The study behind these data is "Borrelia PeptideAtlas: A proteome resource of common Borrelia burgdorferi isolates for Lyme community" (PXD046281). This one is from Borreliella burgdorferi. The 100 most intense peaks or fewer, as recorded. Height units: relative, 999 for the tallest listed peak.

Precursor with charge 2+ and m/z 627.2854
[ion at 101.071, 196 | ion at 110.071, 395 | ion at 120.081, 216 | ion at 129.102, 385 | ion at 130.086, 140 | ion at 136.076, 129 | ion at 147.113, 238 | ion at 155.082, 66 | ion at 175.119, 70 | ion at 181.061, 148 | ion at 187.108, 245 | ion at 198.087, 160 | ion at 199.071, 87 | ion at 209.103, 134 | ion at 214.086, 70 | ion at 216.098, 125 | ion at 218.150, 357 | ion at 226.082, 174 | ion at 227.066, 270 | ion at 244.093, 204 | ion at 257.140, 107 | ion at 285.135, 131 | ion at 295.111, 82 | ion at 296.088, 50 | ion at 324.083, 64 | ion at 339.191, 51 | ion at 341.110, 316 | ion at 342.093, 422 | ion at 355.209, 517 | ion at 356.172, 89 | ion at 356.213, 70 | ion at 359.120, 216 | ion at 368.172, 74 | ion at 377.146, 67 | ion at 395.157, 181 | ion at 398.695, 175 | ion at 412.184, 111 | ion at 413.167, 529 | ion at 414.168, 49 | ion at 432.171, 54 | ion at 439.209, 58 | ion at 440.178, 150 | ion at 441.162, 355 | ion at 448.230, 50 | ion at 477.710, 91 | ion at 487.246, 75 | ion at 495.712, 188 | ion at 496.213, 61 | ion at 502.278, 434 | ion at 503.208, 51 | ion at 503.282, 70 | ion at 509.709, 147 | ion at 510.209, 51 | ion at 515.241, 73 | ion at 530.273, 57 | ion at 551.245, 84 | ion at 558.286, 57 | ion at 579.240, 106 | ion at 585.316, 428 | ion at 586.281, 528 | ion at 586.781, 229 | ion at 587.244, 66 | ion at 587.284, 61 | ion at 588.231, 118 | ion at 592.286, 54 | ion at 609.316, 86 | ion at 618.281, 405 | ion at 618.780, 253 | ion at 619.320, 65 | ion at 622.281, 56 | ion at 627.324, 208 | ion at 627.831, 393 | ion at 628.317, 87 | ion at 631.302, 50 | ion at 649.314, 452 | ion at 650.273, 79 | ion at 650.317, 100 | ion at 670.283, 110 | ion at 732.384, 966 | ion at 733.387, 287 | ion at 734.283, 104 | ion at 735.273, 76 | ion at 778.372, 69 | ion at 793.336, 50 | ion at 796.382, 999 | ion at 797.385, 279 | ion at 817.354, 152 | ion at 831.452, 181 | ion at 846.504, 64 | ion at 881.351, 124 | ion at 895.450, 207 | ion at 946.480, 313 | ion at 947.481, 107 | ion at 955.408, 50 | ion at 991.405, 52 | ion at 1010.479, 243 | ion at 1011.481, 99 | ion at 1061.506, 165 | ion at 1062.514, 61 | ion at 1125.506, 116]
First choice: QDDVFM[Oxidation]FHAK
Confidence in the match: confident
Modified residues: oxidation on M6
Formula: C56H80N14O17S
Monoisotopic mass: 1252.5547 Da
Mass error: +1.3 ppm
Intensity explained: 70%
Cleavages seen: 9 of 9
Residues the ladder does not order: none
Labelled peaks: y1 (147.113), y2 (218.150), y3 (355.209), y4 (502.278), y5 (649.314), y6 (796.382), y6++ (398.695), y7 (895.450), y7++ (448.230), y8 (1010.479), y9 (1125.506), b2 (244.093), b3 (359.120), y1-H2O (129.102), y1-NH3 (130.086), y5-CH4SO (585.316), y6-CH4SO (732.384), y7-CH4SO (831.452), y8-CH4SO (946.480), y9-CH4SO (1061.506), b2-H2O (226.082), b2-NH3 (227.066), b3-H2O (341.110), b3-NH3 (342.093), b4-H2O (440.178), b4-NH3 (441.162), b5-H2O (587.244), b5-NH3 (588.231), b6-H2O (734.283), b6-NH3 (735.273), b7-H2O (881.351), b8-H2O++ (509.709), a1 (101.071), a2 (216.098), p-H2O++ (618.281), int HA (209.103), int FH-CO (257.140), int FH (285.135), int FM[Oxidation] (295.111), int FHA (356.172), int M[Oxidation]FH (432.171), int M[Oxidation]FHA (503.208), int FM[Oxidation]FH (579.240), immonium H (110.071), immonium F (120.081), y3 13C (356.213), y4 13C (503.282), b8-H2O++ 13C (510.209), p-H2O++ 13C (618.780), y5 13C (650.317), y6-CH4SO 13C (733.387), y6 13C (797.385), y8-CH4SO 13C (947.481), y8 13C (1011.481), y9-CH4SO 13C (1062.514)